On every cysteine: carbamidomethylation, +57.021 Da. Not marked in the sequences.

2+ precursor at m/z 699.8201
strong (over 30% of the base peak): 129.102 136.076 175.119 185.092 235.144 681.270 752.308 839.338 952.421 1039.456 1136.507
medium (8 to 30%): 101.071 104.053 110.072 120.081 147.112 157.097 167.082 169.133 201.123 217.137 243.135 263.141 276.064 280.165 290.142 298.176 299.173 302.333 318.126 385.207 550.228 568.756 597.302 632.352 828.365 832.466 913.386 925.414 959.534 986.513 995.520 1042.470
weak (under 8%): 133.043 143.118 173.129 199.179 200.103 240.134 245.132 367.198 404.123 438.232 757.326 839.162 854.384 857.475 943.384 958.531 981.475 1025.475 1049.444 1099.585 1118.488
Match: VYPSISAMMEDR (very strong)
Mods: none | Formula: C59H95N15O20S2 | Calculated mass: 1397.6319 Da | Share of listed intensity explained: 65% | Backbone bonds with an ion: 9 of 11 | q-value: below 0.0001 | Organism: Giardia duodenalis | Observed mass: 1397.626 Da | Order not shown by the fragments: V1-Y2, M9-E10
Marked peaks:
- 175.119: y1
- 290.142: y2
- 550.228: y4
- 681.270: y5
- 752.308: y6
- 839.338: y7
- 952.421: y8
- 1039.456: y9
- 1136.507: y10
- 568.756: y10^2
- 263.141: b2
- 1118.488: y10-H2O
- 245.132: b2-H2O
- 235.144: a2
- 157.097: internal PS-CO
- 167.082: internal PS-H2O
- 173.129: internal SI-CO
- 185.092: internal PS
- 201.123: internal SI
- 280.165: internal PSI-H2O
- 298.176: internal PSI
- 385.207: internal PSIS
- 104.053: immonium M
- 136.076: immonium Y

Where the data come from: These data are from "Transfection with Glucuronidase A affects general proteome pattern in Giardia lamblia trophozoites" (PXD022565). The material is from Giardia duodenalis assemblage B. Experimental condition: strain: WBC6; material: trophozoites; genotype: wild type (untransfected); medium: modified TYI-S-33. The proteins had been digested by trypsin. Recorded with HCD fragmentation (instrument: Q Exactive HF).